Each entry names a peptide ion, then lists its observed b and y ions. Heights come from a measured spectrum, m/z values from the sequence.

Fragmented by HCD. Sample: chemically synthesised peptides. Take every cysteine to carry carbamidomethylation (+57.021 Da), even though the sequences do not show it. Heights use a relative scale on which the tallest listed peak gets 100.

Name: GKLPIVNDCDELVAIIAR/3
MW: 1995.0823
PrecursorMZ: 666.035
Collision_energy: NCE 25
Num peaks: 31
175.119 3 y1
186.124 12 b2
236.666 2 y4²⁺
246.156 7 y2
299.208 7 b3
321.719 6 y6²⁺
359.240 19 y3
378.261 3 y7²⁺
472.324 34 y4
509.345 10 b5
543.361 100 y5
556.774 2 b10²⁺
608.413 12 b6
621.295 18 b11²⁺
642.430 65 y6
677.837 26 b12²⁺
694.846 5 y12²⁺
722.456 3 b7
727.371 20 b13²⁺
744.380 5 y13²⁺
755.514 20 y7
762.890 13 b14²⁺
819.432 5 b15²⁺
849.448 13 y15²⁺
884.556 6 y8
905.990 5 y16²⁺
999.583 7 y9
1112.541 3 b10
1159.614 2 y10
1241.583 17 b11
1354.667 15 b12

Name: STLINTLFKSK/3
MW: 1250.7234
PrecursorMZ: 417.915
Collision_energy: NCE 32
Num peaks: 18
147.113 12 y1
189.087 58 b2
234.145 57 y2
255.158 3 y4²⁺
302.171 8 b3
311.700 1 y5²⁺
362.240 41 y3
415.255 3 b4
419.245 18 y7²⁺
475.787 23 y8²⁺
509.308 97 y4
532.329 11 y9²⁺
553.316 1 b10²⁺
622.392 42 y5
630.346 1 b6
723.440 48 y6
837.483 100 y7
950.567 17 y8

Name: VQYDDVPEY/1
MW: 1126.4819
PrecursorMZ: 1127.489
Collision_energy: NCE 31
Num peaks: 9
182.081 2 y1
228.134 93 b2
311.124 9 y2
391.198 12 b3
408.177 100 y3
506.225 11 b4
507.245 8 y4
621.251 44 b5
720.320 7 b6

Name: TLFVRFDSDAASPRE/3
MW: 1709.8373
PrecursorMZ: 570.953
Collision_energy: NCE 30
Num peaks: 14
215.139 13 b2
362.207 1 b3
401.214 4 y3
488.246 8 y4
559.283 9 y5
625.792 3 y11²⁺
630.321 7 y6
675.326 13 y12²⁺
745.348 1 y7
748.860 100 y13²⁺
805.402 4 y14²⁺
832.380 3 y8
879.472 2 b7
1081.531 3 b9

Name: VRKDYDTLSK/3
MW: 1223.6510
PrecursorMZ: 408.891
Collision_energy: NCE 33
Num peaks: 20
147.113 47 y1
192.640 1 b3²⁺
234.145 100 y2
250.153 28 b4²⁺
256.177 13 b2
331.685 10 b5²⁺
347.229 28 y3
384.272 13 b3
389.198 21 b6²⁺
439.722 18 b7²⁺
448.277 33 y4
496.264 5 b8²⁺
499.299 70 b4
539.780 5 b9²⁺
563.304 36 y5
662.362 18 b5
726.367 5 y6
777.389 37 b6
878.437 16 b7
991.521 2 b8

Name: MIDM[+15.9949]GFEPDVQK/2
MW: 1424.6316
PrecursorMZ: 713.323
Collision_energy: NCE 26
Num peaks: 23
147.113 13 y1
245.132 29 b2
275.171 25 y2
360.159 28 b3
374.240 17 y3
489.267 2 y4
507.194 14 b4
533.747 5 y9²⁺
564.216 6 b5
586.320 100 y5
591.261 39 y10²⁺
647.803 15 y11²⁺
711.284 12 b6
715.362 42 y6
840.327 23 b7
862.430 23 y7
919.452 70 y8
1052.406 6 b9
1066.487 24 y9
1151.475 11 b10
1181.514 83 y10
1279.533 4 b11
1294.598 3 y11

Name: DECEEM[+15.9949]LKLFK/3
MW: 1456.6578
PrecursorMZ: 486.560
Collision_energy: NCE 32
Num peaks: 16
147.113 92 y1
245.077 76 b2
268.184 2 y4²⁺
294.181 88 y2
324.726 7 y5²⁺
398.243 23 y6²⁺
405.107 10 b3
407.265 64 y3
462.765 32 y7²⁺
527.286 42 y8²⁺
535.360 42 y4
607.301 100 y9²⁺
648.444 32 y5
795.480 23 y6
924.522 35 y7
1053.565 8 y8

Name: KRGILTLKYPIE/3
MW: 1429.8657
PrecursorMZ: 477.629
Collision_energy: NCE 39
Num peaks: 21
148.060 100 y1
228.158 5 b4²⁺
261.145 6 y2
284.700 9 b5²⁺
285.203 11 b2
335.224 7 b6²⁺
342.225 6 b3
358.197 32 y3
391.766 3 b7²⁺
455.309 25 b4
455.813 16 b8²⁺
521.261 14 y4
537.345 26 b9²⁺
568.393 16 b5
585.872 10 b10²⁺
649.356 6 y5
669.441 8 b6
762.440 6 y6
782.525 25 b7
910.620 14 b8
1073.683 3 b9